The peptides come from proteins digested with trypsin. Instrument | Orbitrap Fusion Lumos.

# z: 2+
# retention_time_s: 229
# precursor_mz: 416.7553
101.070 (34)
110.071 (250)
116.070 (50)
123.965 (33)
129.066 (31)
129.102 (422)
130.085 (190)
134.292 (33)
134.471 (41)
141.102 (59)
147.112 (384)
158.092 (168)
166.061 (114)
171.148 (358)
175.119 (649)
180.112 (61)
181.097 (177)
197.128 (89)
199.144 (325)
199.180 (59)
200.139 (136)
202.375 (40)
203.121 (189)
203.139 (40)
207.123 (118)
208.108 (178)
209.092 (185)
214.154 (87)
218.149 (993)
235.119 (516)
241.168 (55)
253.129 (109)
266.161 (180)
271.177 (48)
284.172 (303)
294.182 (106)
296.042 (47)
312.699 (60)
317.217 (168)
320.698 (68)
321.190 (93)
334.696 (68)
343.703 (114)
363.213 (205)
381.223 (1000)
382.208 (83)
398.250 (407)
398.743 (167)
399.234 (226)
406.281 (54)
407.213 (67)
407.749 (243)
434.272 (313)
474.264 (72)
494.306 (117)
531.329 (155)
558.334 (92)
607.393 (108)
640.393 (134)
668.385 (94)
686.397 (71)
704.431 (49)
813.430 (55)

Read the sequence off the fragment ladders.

For the precursor at m/z 416.7553 in charge state 2+, the neutral mass is 831.496 Da.

The y series is read from the C-terminus and starts from water plus a proton (19.018):
y1 147.112: +128.094 = K
y2 284.172: +137.060 = H
y3 381.223: +97.051 = P
y4 494.306: +113.083 = L/I
y5 607.393: +113.087 = L/I
The last y ion falls 225.11 short of MH+, which corresponds to tentatively P + Q, order unknown

What the steps support is [gap 225.11]LLPHK; they leave the rest open. Read L as L or I.

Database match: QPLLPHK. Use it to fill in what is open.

The gap of 225.11 is QP, calculated 225.111.
Total: 831.497 Da calculated, 831.496 Da from the precursor.

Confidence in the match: 0.98
Fragment assignments:
- y3, 381.223
- y1-H2O, 129.102
- y1, 147.112
- b4-H2O, 434.272
- y2, 284.172
- H immonium, 110.071
- prec-H2O++, 407.749
- y3-H2O, 363.213
- y1-NH3, 130.085
- b2-NH3, 209.092
- y2-H2O, 266.161
- b2-H2O, 208.108
- b5-H2O, 531.329
- y4, 494.306
- b6++, 343.703
- y5, 607.393
- b6-H2O, 668.385
- b3-H2O, 321.190
- b6, 686.397
- b6-H2O++, 334.696
- a1, 101.070